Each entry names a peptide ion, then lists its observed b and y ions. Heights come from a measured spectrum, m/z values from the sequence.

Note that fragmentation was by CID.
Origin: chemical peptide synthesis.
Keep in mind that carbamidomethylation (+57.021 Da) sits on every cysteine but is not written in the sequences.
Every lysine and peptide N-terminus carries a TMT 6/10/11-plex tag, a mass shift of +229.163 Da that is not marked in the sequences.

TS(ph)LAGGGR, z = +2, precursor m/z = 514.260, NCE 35
173.595,2% y4++
175.119,16% y1
209.114,1% y5++
232.140,6% y2
265.656,1% y6++
289.162,13% y3
331.218,13% b1
346.183,40% y4
349.155,7% y7++
417.220,42% y5
498.216,100% b2
530.305,97% y6
611.300,11% b3
682.337,38% b4
697.303,8% y7
739.359,13% b5
796.380,6% b6
853.402,11% b7

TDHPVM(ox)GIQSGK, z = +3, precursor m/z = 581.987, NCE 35
292.156,3% b3++
324.698,2% y4++
331.218,2% b1
340.682,3% b4++
376.276,49% y1
381.240,3% y5++
390.216,17% b5++
433.297,41% y2
446.245,37% b2
463.734,51% b6++
483.268,10% y7++
492.245,35% b7++
520.329,70% y3
548.787,87% b8++
583.304,7% b3
612.816,64% b9++
648.388,100% y4
649.858,32% y10++
656.332,22% b10++
680.357,1% b4
684.843,3% b11++
761.472,7% y5
779.425,21% b5
818.493,24% y6
926.460,2% b6
965.529,13% y7
983.482,1% b7
1096.566,4% b8

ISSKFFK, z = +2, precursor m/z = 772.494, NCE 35
343.254,31% b1
376.276,36% y1
430.286,13% b2
437.792,3% b4++
511.326,9% b5++
514.339,7% y4++
517.318,6% b3
523.344,32% y2
557.855,16% y5++
584.860,17% b6++
601.371,72% y6++
670.413,39% y3
874.576,27% b4
1021.645,29% b5
1027.670,16% y4
1114.703,27% y5
1168.713,36% b6
1201.734,100% y6

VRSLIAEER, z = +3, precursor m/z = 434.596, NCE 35
175.119,20% y1
243.174,12% b2++
252.624,3% y4++
286.690,8% b3++
304.162,69% y2
329.239,6% b1
343.232,7% b4++
399.774,14% b5++
409.224,1% y7++
435.292,7% b6++
485.340,2% b2
499.813,100% b7++
504.241,21% y4
564.335,33% b8++
572.372,13% b3
617.325,8% y5
685.456,1% b4
730.409,3% y6
798.540,2% b5
817.441,3% y7
869.577,2% b6

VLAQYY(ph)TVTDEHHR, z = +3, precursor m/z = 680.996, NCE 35
225.122,3% y3++
289.643,10% y4++
312.178,16% y2
329.239,10% b1
347.157,4% y5++
397.681,15% y6++
442.323,9% b2
447.215,11% y7++
449.237,17% y3
497.739,8% y8++
513.360,16% b3
578.279,22% y4
619.253,36% y9++
641.418,100% b4
693.306,19% y5
700.785,7% y10++
764.814,3% y11++
794.354,45% y6
800.333,2% y12++
804.482,41% b5
856.875,11% y13++
865.405,20% b12++
893.422,18% y7
933.935,27% b13++
994.470,17% y8
1047.511,13% b6
1148.559,9% b7
1237.500,3% y9
1247.627,5% b8
1348.675,2% b9
1463.702,10% b10
1592.745,3% b11

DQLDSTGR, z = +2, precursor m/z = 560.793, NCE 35
175.119,3% y1
232.140,1% y2
333.188,1% y3
345.197,19% b1
420.220,89% y4
473.256,12% b2
535.247,5% y5
586.340,8% b3
648.331,4% y6
701.367,100% b4
776.390,16% y7
788.399,6% b5
889.446,5% b6
946.468,6% b7

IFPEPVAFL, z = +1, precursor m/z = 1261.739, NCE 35
490.323,44% b2
546.329,16% y5
587.375,3% b3
716.418,82% b4
772.424,24% y7
813.471,6% b5
912.539,64% b6
919.492,51% y8
983.576,70% b7
1130.645,100% b8

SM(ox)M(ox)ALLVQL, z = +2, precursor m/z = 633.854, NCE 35
260.160,31% y2
359.229,16% y3
464.238,2% b2
472.313,9% y4
585.397,11% y5
611.273,9% b3
682.310,4% b4
795.394,29% b5
908.478,62% b6
1007.547,100% b7